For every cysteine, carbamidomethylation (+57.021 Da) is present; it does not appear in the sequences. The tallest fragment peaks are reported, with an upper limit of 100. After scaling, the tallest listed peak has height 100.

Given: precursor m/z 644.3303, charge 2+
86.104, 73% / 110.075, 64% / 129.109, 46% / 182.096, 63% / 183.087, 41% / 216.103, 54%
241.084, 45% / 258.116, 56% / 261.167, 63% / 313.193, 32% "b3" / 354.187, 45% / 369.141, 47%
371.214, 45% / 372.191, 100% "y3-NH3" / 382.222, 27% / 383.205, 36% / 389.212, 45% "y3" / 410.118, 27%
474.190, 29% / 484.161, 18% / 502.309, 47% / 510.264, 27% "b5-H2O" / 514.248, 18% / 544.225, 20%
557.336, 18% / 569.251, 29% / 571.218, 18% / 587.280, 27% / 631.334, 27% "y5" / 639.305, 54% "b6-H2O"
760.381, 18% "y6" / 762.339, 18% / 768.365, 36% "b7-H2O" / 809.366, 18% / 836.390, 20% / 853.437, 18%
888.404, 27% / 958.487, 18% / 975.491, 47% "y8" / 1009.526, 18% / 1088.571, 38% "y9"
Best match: QALSQEEIQNK
Reliability: 99%
Modified residues: none
Theoretical neutral mass: 1286.6466 Da
Matched intensity: 28%
Bond coverage: 5 of 10
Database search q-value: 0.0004
From protein: CagA (cagA, Q6VRJ6)
Measured neutral mass: 1286.646 Da
Stretches of unproven order: Q1-A2, S4-Q5, E7-I8, Q9-K11

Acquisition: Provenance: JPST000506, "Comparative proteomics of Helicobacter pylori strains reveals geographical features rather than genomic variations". Sample conditions: organism: Helicobacter pylori. The peptides result from digestion with trypsin.